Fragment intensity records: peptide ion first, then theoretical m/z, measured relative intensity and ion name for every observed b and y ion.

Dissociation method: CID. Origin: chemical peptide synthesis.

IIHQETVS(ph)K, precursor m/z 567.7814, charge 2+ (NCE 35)
1021.471 = 10 y8
988.450 = 10 b8
908.387 = 280 y7
821.452 = 170 b7
771.328 = 10 y6
722.383 = 50 b6
643.270 = 30 y5
621.336 = 180 b5
514.227 = 100 y4
511.239 = 100 y8^2
492.293 = 120 b4
454.697 = 1000 y7^2
413.180 = 20 y3
364.234 = 340 b3
314.111 = 90 y2
227.175 = 180 b2

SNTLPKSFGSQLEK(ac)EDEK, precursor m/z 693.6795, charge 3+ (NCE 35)
1389.701 = 10 b13
1260.658 = 30 b12
1147.574 = 90 b11
1060.516 = 30 y8
1019.516 = 30 b10
966.963 = 230 b17^2
939.478 = 540 y16^2
932.484 = 340 b9
902.442 = 150 b16^2
888.954 = 350 y15^2
875.462 = 40 b8
844.928 = 310 b15^2
832.412 = 1000 y14^2
819.373 = 640 y6
783.886 = 20 y13^2
780.407 = 150 b14^2
728.394 = 10 b7
719.838 = 10 y12^2
676.322 = 170 y11^2
641.362 = 20 b6
630.833 = 300 b12^2
602.788 = 50 y10^2
574.291 = 210 b11^2
530.761 = 50 y8^2
520.225 = 180 y4
510.261 = 20 b10^2
466.745 = 160 b9^2
416.214 = 130 b4
410.190 = 40 y6^2
391.182 = 130 y3
345.669 = 20 y5^2
303.130 = 90 b3
276.155 = 80 y2
202.082 = 20 b2

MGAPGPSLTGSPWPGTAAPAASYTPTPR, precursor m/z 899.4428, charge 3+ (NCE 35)
1804.869 = 10 b20
1636.779 = 180 b18
1565.742 = 60 b17
1457.738 = 30 y15
1393.657 = 20 b15
1360.686 = 40 y14
1239.583 = 360 b13
1219.111 = 100 y25^2
1202.616 = 70 y12
1142.074 = 30 y23^2
1131.579 = 150 y11
1060.542 = 1000 y10
1053.503 = 50 b12
1050.031 = 70 y21^2
993.489 = 90 y20^2
963.489 = 100 y9
956.451 = 90 b11
942.966 = 50 y19^2
914.455 = 30 y18^2
892.452 = 100 y8
870.939 = 80 y17^2
869.419 = 160 b10
822.412 = 160 y16^2
821.415 = 270 y7
812.397 = 150 b9
734.383 = 190 y6
729.373 = 270 y15^2
711.349 = 200 b8
680.846 = 50 y14^2
652.336 = 40 y13^2
601.812 = 40 y12^2
598.265 = 60 b7
571.320 = 330 y5
566.293 = 40 y11^2
530.775 = 320 y10^2
511.233 = 30 b6
482.248 = 50 y9^2
470.272 = 250 y4
446.730 = 20 y8^2
411.211 = 20 y7^2
373.219 = 10 y3
272.172 = 10 y2
260.106 = 30 b3

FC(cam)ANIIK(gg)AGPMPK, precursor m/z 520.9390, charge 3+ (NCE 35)
1068.623 = 10 y9
955.539 = 20 y8
842.455 = 330 y7
719.354 = 410 b6
707.852 = 270 b12^2
659.326 = 170 b11^2
627.355 = 1000 y11^2
606.270 = 580 b5
600.317 = 950 y6
593.805 = 20 b10^2
591.837 = 100 y10^2
545.279 = 50 b9^2
534.815 = 70 y9^2
529.280 = 640 y5
493.186 = 160 b4
481.250 = 160 b7^2
478.273 = 490 y8^2
472.259 = 460 y4
421.731 = 770 y7^2
379.143 = 50 b3
375.206 = 120 y3
308.106 = 160 b2
300.662 = 20 y6^2
244.166 = 290 y2

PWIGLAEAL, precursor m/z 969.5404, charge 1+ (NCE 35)
872.488 = 30 y8
838.446 = 1000 b8
767.409 = 560 b7
686.408 = 120 y7
638.366 = 260 b6
573.324 = 40 y6
567.329 = 170 b5
454.245 = 90 b4
397.223 = 120 b3
284.139 = 80 b2

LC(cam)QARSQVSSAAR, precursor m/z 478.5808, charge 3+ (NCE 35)
844.409 = 20 b7
805.416 = 10 y8
660.826 = 300 y12^2
629.319 = 30 b5
590.326 = 120 y6
580.810 = 1000 y11^2
516.781 = 190 y10^2
515.759 = 50 b9^2
491.257 = 310 y5
472.243 = 150 b8^2
422.708 = 100 b7^2
404.225 = 80 y4
403.212 = 10 y8^2
402.181 = 40 b3
317.193 = 20 y3
315.163 = 30 b5^2
274.122 = 210 b2
246.156 = 50 y2

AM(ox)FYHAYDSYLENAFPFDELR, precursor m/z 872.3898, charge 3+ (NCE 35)
1692.700 = 10 b14
1507.620 = 20 b12
1378.577 = 30 b11
1265.493 = 40 b10
1237.585 = 40 y10
1221.025 = 50 b20^2
1164.483 = 30 b19^2
1108.542 = 70 y9
1102.430 = 20 b9
1099.962 = 10 b18^2
1042.448 = 20 b17^2
1015.398 = 40 b8
994.499 = 90 y8
968.914 = 20 b16^2
923.462 = 570 y7
920.388 = 550 b15^2
900.371 = 20 b7
858.399 = 10 y14^2
846.854 = 1000 b14^2
811.335 = 170 b13^2
776.394 = 970 y6
757.370 = 20 y12^2
754.314 = 90 b12^2
689.792 = 50 b11^2
679.341 = 30 y5
675.838 = 30 y11^2
633.250 = 40 b10^2
619.296 = 30 y10^2
554.775 = 20 y9^2
532.273 = 20 y4
462.235 = 50 y7^2
417.246 = 20 y3
388.701 = 40 y6^2
288.203 = 10 y2

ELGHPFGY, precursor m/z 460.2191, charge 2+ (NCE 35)
738.357 = 74 b7
681.336 = 25 b6
677.304 = 161 y6
620.283 = 12 y5
483.224 = 173 y4
437.214 = 111 b4
395.698 = 25 y7^2
386.171 = 37 y3
369.682 = 49 b7^2
339.156 = 86 y6^2
310.645 = 12 y5^2
243.134 = 25 b2
239.103 = 1000 y2
182.081 = 519 y1